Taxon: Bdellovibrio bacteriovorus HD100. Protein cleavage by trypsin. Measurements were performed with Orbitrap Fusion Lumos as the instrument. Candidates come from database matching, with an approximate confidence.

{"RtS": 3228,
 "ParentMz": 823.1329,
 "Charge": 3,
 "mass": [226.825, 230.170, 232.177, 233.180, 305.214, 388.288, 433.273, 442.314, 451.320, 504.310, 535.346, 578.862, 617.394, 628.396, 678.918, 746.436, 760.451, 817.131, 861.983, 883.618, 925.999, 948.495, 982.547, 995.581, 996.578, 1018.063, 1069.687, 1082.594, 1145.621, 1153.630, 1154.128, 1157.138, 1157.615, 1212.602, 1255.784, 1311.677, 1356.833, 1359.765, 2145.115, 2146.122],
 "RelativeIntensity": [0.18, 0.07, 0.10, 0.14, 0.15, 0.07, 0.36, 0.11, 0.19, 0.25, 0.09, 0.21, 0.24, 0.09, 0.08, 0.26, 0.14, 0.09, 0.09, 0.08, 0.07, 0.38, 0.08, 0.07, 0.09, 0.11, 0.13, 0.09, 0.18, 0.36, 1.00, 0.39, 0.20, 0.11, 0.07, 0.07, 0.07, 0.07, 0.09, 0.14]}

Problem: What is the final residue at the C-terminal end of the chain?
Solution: K, lysine.

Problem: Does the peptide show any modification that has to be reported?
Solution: Yes, this peptide has a TMTpro tag on the N-terminus, a TMTpro tag on K13 and a TMTpro tag on K14.

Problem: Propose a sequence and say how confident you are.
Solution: [TMTpro]-QALESDYTVSGEK[TMTpro]K[TMTpro] - 0.99

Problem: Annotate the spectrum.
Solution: 948.50 is b6, 433.27 is b1, 746.44 is b4, 504.31 is b2, 617.39 is b3, 578.86 is y5++, 451.32 is y1, 305.21 is whole tag, 760.45 is y8++, 1069.69 is y4, 1212.60 is b8, 1018.06 is y13++, 442.31 is y2++, 817.13 is parent-H2O+++, 535.35 is y4++, 628.40 is y6++, 678.92 is y7++, 883.62 is y2, 982.55 is y12++, 1255.78 is y6, 1356.83 is y7, 926.00 is y11++, 1311.68 is b9

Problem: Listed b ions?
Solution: b1, b2, b3, b4, b6, b8 and b9.